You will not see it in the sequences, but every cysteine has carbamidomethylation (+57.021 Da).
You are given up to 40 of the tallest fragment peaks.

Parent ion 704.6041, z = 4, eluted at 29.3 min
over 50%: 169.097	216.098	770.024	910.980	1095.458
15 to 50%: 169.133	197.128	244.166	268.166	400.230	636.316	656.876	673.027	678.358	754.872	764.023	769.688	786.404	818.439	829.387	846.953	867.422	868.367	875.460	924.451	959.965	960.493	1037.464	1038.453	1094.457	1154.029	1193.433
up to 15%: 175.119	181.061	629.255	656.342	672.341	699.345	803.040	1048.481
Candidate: KIPAVPN(+0.98)GTAAHGEAEPHGGHSGPELQR
Posterior probability: 35%
Assignments:
770.024: y23+++ iso1
769.688: y23+++
1154.029: y23++
636.316: y12++
197.128: b4-NH3++
829.387: y16++
786.404: y7
175.119: y1

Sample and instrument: The specimen is from Mus musculus. Recorded for this sample: strain: C57; material: sensorimotor cortex homogenate; treatment: alpha-synuclein preformed fibrils; time: 3 months post-injection; extract: phosphopeptide enrichment (PolyMAC). Protease: trypsin. For these measurements the instrument was Orbitrap Fusion Lumos and fragmentation was done by HCD.